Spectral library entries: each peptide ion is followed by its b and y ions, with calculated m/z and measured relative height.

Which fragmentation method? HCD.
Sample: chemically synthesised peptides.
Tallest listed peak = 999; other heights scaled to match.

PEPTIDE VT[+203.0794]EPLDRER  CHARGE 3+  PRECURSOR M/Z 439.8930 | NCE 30
175.119 220 y1+
230.635 180 y3++
304.162 60 y2+
393.217 999 y6++
457.738 170 y7++
460.263 220 y3+
575.290 20 y4+
785.426 120 y6+
914.469 40 y7+

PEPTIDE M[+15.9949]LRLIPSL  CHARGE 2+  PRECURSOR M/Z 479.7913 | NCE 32
132.102 170 y1+
219.134 220 y2+
261.127 10 b2+
265.660 10 b4++
316.187 420 y3+
322.202 30 b5++
370.728 30 b6++
417.228 70 b3+
429.271 10 y4+
530.312 220 b4+
643.396 999 b5+
698.456 10 y6+
827.481 160 b7+

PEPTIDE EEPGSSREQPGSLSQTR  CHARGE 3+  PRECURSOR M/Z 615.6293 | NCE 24
259.092 186 b2+
423.227 186 y8++
491.257 70 y4+
604.341 46 y5+
673.345 70 y12++
691.373 46 y6+
716.861 46 y13++
745.371 116 y14++
748.395 46 y7+
793.898 999 y15++
845.448 139 y8+

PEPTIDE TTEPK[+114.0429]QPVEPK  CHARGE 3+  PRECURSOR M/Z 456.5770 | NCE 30
147.113 80 y1+
203.103 300 b2+
244.166 719 y2+
285.168 190 y5++
332.145 50 b3+
336.172 60 b5++
373.208 90 y3+
400.201 20 b6++
429.198 10 b4+
470.267 30 y7++
472.277 70 y4+
518.793 350 y8++
569.329 999 y5+
671.336 40 b5+
697.388 60 y6+
799.394 10 b6+
939.526 10 y7+
1036.579 30 y8+

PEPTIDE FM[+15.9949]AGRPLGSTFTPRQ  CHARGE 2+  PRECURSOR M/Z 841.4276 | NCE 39
147.076 200 y1+
295.111 110 b2+
303.178 40 y2+
400.230 370 y3+
501.278 100 y4+
552.296 100 y10++
579.271 30 b5+
630.346 60 y11++
648.346 130 y5+
658.857 100 y12++
694.376 160 y13++
749.394 90 y6+
836.426 90 y7+
893.448 290 y8+
1006.532 100 y9+
1103.584 999 y10+

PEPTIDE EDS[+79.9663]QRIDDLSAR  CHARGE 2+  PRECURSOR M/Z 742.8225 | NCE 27
175.119 190 y1+
246.156 60 y2+
333.188 90 y3+
446.272 999 y4+
473.259 140 y8++
537.289 759 y9++
561.299 390 y5+
620.788 410 y10++
676.326 400 y6+
789.410 220 y7+
1039.373 50 b8+

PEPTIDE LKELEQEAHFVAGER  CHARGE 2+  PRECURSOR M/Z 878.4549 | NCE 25
678.357 500 y6+
757.865 999 y13++
815.416 500 y7+
870.457 999 b7+
886.453 999 y8+
1015.496 500 y9+
1143.554 999 y10+
1272.597 500 y11+

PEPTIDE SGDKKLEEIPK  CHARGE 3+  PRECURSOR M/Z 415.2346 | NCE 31
145.061 200 b2+
147.113 460 y1+
244.166 999 y2+
260.088 100 b3+
315.184 70 b6++
357.250 90 y3+
379.706 80 b7++
388.183 40 b4+
428.761 50 y7++
444.227 180 b8++
486.292 110 y4+
500.769 280 b9++
516.278 110 b5+
549.295 90 b10++
550.322 170 y9++
578.832 280 y10++
615.335 140 y5+
629.362 50 b6+
728.419 80 y6+
758.404 40 b7+
856.514 100 y7+
887.447 120 b8+
1000.531 70 b9+